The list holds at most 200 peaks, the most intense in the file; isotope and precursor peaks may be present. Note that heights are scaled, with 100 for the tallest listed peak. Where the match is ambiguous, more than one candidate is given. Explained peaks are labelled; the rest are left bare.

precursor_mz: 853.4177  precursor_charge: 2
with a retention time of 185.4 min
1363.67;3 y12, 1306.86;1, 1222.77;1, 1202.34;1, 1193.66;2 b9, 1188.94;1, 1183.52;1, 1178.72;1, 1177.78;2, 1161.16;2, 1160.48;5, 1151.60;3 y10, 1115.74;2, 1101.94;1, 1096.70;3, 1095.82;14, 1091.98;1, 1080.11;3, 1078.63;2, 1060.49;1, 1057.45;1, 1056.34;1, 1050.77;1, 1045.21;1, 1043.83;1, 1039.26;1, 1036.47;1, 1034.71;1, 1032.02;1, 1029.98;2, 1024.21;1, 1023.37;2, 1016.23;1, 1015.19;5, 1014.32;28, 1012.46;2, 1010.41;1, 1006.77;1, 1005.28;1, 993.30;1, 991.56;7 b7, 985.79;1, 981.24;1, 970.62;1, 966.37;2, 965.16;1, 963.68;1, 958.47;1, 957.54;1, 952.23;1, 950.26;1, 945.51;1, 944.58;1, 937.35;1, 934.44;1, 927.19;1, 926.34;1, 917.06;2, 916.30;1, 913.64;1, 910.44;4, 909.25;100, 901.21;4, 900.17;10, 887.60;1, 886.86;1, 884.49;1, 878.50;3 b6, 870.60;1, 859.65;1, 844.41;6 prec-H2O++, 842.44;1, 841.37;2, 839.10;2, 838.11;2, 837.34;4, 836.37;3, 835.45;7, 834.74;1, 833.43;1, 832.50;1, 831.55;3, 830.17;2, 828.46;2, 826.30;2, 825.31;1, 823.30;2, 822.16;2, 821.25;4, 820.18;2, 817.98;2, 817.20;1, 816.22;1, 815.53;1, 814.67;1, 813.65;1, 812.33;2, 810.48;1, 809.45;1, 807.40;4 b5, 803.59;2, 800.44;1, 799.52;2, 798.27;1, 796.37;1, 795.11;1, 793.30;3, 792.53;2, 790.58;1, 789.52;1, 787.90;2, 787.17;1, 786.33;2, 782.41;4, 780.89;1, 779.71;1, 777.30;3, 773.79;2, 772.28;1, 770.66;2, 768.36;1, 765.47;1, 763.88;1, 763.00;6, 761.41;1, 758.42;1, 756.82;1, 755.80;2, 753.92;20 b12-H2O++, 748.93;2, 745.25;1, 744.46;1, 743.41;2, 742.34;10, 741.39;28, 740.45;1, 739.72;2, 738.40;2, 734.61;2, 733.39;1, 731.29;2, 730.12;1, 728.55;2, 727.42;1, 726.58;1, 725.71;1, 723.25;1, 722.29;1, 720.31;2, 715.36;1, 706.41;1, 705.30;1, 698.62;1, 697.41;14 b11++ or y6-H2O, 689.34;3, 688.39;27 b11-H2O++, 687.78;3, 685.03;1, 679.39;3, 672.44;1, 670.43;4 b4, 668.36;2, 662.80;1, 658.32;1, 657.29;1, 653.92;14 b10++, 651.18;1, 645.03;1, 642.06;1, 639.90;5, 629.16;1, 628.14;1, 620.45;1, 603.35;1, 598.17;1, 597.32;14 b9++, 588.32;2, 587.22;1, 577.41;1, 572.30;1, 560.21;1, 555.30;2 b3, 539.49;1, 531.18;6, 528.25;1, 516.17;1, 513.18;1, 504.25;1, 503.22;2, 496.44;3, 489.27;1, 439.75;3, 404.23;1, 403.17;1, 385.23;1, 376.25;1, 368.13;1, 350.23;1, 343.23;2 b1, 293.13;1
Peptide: [TMT6plex]-IPDDHAISDLSMY 0.99
Elemental formula: C72[13C]4H117N16[15N]O25S
Calculated monoisotopic mass: 1704.8232 Da
Precursor mass error: -1.4 ppm
Bonds covered: 8 of 12
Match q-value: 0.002
From protein: Kynurenine 3-monooxygenase (Kmo, O88867)
Residues: 350-362
Protein's organism: Rattus norvegicus
Measured neutral mass: 1704.821 Da

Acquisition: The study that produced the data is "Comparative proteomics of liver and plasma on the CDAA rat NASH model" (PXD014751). Species sampled: Rattus norvegicus. Sample conditions: strain: Han Wistar (RjHan:WI); time: 12 weeks on diet; diet: CDAA and CSAA animals mixed in one TMT plex. Proteolysis was carried out with trypsin. Measured on Orbitrap Fusion Lumos (CID). Low-resolution MS/MS; allow 0.5 m/z on fragment masses.